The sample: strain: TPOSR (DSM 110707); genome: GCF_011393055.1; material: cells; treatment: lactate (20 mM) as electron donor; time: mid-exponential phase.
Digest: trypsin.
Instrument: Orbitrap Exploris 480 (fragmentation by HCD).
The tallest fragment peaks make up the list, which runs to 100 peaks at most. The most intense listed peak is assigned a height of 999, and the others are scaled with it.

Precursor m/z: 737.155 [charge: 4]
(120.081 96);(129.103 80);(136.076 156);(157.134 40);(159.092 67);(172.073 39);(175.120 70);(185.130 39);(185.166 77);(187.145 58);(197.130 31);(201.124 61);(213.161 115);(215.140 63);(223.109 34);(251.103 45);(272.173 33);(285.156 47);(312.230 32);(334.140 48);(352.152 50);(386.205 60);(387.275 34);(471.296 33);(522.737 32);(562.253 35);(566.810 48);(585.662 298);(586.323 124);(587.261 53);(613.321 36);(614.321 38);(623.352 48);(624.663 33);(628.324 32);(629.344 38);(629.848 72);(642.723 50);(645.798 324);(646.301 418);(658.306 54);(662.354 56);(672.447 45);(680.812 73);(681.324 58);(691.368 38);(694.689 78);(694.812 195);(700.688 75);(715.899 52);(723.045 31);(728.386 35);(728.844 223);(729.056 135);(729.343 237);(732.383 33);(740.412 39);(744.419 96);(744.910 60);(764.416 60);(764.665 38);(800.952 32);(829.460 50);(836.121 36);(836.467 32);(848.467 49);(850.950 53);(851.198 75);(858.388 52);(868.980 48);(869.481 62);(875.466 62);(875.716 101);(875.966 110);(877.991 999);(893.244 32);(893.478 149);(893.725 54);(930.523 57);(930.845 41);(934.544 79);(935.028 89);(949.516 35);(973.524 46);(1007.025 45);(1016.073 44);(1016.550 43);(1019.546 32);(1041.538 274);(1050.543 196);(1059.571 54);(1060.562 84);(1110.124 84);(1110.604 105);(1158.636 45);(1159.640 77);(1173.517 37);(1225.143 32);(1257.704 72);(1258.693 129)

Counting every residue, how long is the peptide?
It has 27 residues.

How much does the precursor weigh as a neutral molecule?
Computed: 2944.591 Da. Method: (m/z − 1.00728) × 4.

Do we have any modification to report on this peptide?
No, none to report.

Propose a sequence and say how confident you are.
  LTNGIEVTSYIPGIGHNLQEHSVVLVR (99%)

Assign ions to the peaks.
136.076: Y immonium; 175.120: y1; 187.145: a2; 197.130: b2-H2O; 215.140: b2; 285.156: internal-NGI; 312.230: internal-VVL; 334.140: internal-TSY-H2O; 352.152: internal-TSY; 386.205: b4; 387.275: y3; 585.662: y16+++; 623.352: y17+++; 628.324: b6; 672.447: y6; 715.899: y12++; 740.412: y20+++; 744.419: y13++; 800.952: y14++; 829.460: y15++; 868.980: y16-H2O++; 869.481: y16-NH3++; 877.991: y16++; 934.544: y17++; 1016.073: y18++; 1059.571: y19++; 1159.640: y21++